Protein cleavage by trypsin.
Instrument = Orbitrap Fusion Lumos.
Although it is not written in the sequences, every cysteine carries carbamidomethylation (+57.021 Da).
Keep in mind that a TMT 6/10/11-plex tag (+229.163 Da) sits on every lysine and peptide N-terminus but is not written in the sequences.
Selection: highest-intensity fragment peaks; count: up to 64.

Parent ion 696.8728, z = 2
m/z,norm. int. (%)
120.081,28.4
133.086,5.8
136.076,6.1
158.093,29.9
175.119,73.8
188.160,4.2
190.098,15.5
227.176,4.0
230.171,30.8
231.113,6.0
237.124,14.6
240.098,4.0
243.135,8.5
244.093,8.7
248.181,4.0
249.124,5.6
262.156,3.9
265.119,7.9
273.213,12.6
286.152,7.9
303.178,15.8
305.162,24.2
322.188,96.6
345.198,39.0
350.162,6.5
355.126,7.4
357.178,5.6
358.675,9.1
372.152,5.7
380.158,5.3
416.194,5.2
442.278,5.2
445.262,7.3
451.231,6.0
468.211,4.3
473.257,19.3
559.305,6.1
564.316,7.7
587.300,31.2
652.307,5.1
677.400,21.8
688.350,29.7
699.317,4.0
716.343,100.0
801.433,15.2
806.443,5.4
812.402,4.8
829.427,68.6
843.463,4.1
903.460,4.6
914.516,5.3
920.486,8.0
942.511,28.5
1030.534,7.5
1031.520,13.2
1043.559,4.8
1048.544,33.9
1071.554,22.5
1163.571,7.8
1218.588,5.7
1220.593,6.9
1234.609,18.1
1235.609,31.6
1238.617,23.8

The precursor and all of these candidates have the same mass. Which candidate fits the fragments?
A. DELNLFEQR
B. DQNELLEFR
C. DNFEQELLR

B.

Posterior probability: 99%
What each peak is: 120.081 (imm(F)) | 158.093 (y1-NH3+) | 175.119 (y1+) | 227.176 (int(LL)) | 230.171 (whole tag) | 243.135 (int(EL)) | 244.093 (int(NE)) | 305.162 (y2-NH3+) | 322.188 (y2+) | 345.198 (b1+) | 357.178 (int(NEL)) | 372.152 (int(QNE)) | 445.262 (a2+) | 451.231 (y3+) | 473.257 (b2+) | 559.305 (a3+) | 564.316 (y4+) | 587.300 (b3+) | 677.400 (y5+) | 688.350 (a4+) | 699.317 (b4-NH3+) | 716.343 (b4+) | 801.433 (a5+) | 806.443 (y6+) | 812.402 (b5-NH3+) | 829.427 (b5+) | 903.460 (y7-NH3+) | 914.516 (a6+) | 920.486 (y7+) | 942.511 (b6+) | 1030.534 (y8-H2O+) | 1031.520 (y8-NH3+) | 1043.559 (a7+) | 1048.544 (y8+) | 1071.554 (b7+)